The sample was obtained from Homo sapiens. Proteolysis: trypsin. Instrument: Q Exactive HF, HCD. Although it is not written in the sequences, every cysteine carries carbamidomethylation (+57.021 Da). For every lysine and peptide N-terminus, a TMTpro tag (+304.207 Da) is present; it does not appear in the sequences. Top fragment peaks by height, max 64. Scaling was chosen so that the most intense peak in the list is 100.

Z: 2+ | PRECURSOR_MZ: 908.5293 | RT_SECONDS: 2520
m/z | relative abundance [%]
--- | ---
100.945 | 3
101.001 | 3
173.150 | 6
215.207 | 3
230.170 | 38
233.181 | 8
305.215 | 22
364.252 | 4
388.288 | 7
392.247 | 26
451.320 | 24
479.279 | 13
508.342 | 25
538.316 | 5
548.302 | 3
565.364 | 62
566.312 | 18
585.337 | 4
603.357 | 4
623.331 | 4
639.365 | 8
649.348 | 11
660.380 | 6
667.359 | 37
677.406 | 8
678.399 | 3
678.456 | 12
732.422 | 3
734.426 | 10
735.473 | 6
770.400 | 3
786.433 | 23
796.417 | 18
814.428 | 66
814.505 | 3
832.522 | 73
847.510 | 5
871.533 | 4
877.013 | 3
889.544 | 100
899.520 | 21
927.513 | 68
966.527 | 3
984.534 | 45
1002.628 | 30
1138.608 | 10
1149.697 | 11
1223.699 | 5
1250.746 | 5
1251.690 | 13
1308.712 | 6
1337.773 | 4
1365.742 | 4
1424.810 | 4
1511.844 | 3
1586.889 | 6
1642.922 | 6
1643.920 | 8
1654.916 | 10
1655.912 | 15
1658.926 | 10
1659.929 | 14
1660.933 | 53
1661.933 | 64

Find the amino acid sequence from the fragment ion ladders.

Precursor neutral mass is 1815.044 Da (m/z 908.5293, charge state 2+).

The y-ion series, read from the C-terminus, with a start of 19.018 (water plus a proton):
y1 451.320: +432.302 = K(+304.21)
y2 508.342: +57.022 = G
y3 565.364: +57.022 = G
y5 735.473: +170.109 = perhaps A + V, or G + L/I (order unknown)
y6 832.522: +97.049 = P
y7 889.544: +57.022 = G
y8 1002.628: +113.084 = L/I
y9 1149.697: +147.069 = F
y10 1250.746: +101.049 = T
y11 1337.773: +87.027 = S
y12 1424.810: +87.037 = S
Between the last y ion and the whole peptide (MH+): 391.24 = S with the terminal +304.21

b fragments, read from the N-terminus, starting with one proton (1.007):
b1 392.247: +391.240 = S with the terminal +304.21
b2 479.279: +87.032 = S
b3 566.312: +87.033 = S
b4 667.359: +101.047 = T
b5 814.428: +147.069 = F
b6 927.513: +113.085 = L/I
b7 984.534: +57.021 = G
b9 1138.608: +154.074 = perhaps G + P (order unknown)
b10 1251.690: +113.082 = L/I
b11 1308.712: +57.022 = G
b12 1365.742: +57.030 = G
What is left from the last b ion to MH+ less water: 432.30 = K(+304.21)

The complement of y 735.473 lies 57.02 from b 1138.608: G

The match is SSSTFLGPGLGGK (calculated mass 1815.039 Da). The mass differences alone cannot distinguish L from I.

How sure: 99%
Fragment assignments:
* 305.22 = intact tag
* 364.25 = a1
* 392.25 = b1
* 451.32 = y1
* 479.28 = b2
* 508.34 = y2
* 538.32 = a3
* 548.30 = b3-H2O
* 565.36 = y3
* 566.31 = b3
* 639.37 = a4
* 649.35 = b4-H2O
* 667.36 = b4
* 735.47 = y5
* 786.43 = a5
* 796.42 = b5-H2O
* 814.43 = b5
* 832.52 = y6
* 889.54 = y7
* 899.52 = precursor-H2O++
* 927.51 = b6
* 966.53 = b7-H2O
* 984.53 = b7
* 1002.63 = y8
* 1138.61 = b9
* 1149.70 = y9
* 1223.70 = a10
* 1250.75 = y10
* 1251.69 = b10
* 1308.71 = b11
* 1337.77 = y11
* 1365.74 = b12
* 1424.81 = y12